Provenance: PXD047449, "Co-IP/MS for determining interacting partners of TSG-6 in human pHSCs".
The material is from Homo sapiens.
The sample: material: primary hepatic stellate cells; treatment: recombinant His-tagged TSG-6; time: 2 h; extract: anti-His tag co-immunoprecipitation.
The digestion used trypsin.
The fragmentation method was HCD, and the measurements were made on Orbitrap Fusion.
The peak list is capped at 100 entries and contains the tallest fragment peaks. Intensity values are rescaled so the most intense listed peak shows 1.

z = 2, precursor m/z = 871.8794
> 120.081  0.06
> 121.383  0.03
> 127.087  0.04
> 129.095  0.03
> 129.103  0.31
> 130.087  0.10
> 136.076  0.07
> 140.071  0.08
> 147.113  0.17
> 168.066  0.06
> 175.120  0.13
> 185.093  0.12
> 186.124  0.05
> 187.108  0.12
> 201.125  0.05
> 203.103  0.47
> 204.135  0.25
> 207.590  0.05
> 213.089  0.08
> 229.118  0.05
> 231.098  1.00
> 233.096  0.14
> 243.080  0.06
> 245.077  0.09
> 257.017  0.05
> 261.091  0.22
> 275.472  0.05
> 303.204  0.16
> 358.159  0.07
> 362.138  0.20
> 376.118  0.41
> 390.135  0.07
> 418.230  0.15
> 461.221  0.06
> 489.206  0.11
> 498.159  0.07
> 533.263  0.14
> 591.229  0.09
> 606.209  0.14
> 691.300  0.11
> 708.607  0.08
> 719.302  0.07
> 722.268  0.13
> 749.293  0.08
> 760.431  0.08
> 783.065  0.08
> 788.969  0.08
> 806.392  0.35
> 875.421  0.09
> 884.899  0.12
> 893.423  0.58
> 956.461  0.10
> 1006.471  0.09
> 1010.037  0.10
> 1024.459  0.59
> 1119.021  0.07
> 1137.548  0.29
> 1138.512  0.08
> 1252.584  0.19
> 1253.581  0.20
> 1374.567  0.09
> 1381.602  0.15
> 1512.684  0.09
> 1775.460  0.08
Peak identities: 147.113 (y1); 204.135 (y2); 303.204 (y3); 418.230 (y4); 533.263 (y5); 806.392 (y7); 893.423 (y8); 1024.459 (y9); 1137.548 (y10); 1252.584 (y11); 1381.602 (y12); 691.300 (y12^2); 1512.684 (y13); 231.098 (b2); 362.138 (b3); 606.209 (b5); 719.302 (b6); 129.103 (y1-H2O); 130.087 (y1-NH3); 186.124 (y2-H2O); 187.108 (y2-NH3); 875.421 (y8-H2O); 1006.471 (y9-H2O); 213.089 (b2-H2O); 203.103 (a2); 201.125 (internal-DL-CO); 229.118 (internal-DL); 233.096 (internal-EM-CO); 243.080 (internal-EM-H2O); 245.077 (internal-ED); 261.091 (internal-EM); 358.159 (internal-EDL); 376.118 (internal-MED); 390.135 (internal-EME); 489.206 (internal-MEDL); 1253.581 (y11 iso1)
What it could be:
  TEMEDLMSSK[+58.0055]DDVGK - more likely than not, 75%
Observed mass: 1741.744 Da